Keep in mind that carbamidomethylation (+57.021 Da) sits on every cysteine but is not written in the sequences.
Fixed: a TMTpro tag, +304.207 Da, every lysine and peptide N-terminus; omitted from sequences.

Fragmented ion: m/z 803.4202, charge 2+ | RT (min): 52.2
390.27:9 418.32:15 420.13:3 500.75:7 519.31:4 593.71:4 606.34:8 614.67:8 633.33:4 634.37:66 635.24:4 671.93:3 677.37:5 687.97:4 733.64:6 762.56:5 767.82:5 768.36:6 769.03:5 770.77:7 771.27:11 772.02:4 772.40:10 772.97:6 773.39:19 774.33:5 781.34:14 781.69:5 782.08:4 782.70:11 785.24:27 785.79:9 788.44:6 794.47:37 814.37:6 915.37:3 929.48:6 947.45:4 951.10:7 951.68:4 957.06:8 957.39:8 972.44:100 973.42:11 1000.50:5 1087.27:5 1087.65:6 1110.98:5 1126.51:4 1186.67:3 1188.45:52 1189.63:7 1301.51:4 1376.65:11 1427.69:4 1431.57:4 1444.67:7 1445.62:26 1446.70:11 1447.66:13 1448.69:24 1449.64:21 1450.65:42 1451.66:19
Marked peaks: 390.27 = a1; 418.32 = b1; 420.13 = y4; 519.31 = b2; 606.34 = y5 or a3; 634.37 = b3; 635.24 = b3+i; 677.37 = y6; 794.47 = precursor-H2O^2; 814.37 = y7; 915.37 = y8; 929.48 = b6; 972.44 = y9; 973.42 = y9+i; 1000.50 = b7; 1186.67 = b8; 1188.45 = y11; 1189.63 = y11+i; 1431.57 = b11
Candidate sequences: {"ITDGTHAWSTGR": "99%"}
PTMs: only the fixed ones
Monoisotopic mass: 1604.8232 Da
Precursor mass error: +1.7 ppm
Matched intensity: 45%
Cleavages seen: 9 of 11
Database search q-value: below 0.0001
Taxon: Streptomyces formicae
Residues whose order the peaks leave open: S9-G11

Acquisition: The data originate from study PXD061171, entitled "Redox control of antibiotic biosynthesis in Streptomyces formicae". The specimen is from Streptomyces formicae. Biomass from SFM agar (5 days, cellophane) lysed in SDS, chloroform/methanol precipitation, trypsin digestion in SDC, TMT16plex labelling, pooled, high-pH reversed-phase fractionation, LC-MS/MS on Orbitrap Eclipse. Protease: trypsin. Tandem mass spectra were obtained on Orbitrap Eclipse by means of CID fragmentation. Expect fragment mass errors of up to 0.5 m/z.